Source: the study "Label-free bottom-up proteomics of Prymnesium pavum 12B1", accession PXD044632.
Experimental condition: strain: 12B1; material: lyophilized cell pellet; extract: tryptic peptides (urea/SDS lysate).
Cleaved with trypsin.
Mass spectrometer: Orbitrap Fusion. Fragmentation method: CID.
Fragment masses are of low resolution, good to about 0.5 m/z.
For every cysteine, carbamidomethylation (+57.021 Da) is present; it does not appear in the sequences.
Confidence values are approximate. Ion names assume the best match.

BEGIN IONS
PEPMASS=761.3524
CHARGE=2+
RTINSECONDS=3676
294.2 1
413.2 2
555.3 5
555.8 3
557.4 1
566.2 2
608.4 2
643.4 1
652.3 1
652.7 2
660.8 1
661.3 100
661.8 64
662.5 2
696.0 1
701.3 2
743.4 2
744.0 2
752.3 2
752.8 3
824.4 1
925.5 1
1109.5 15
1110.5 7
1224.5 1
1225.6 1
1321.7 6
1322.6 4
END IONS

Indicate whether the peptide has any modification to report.
The answer is no.

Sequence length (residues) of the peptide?
Residues: 14.

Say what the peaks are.
294.2 (y2+ +FK), 608.4 (y5+ +NAE), 1109.5 (y10+), 555.3 (y10++), 1321.7 (y12+ +PD), 661.3 (y12++), 413.2 (b4+), 752.3 (prec-H2O++), 1110.5 (y10+ iso1), 1322.6 (y12+ iso1)

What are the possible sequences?
SLPDPSTTDNAEFK - very high, 99%

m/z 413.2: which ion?
The ion at m/z 413.2 is b4+, corresponding to the first 4 residues (SLPD), charge 1+.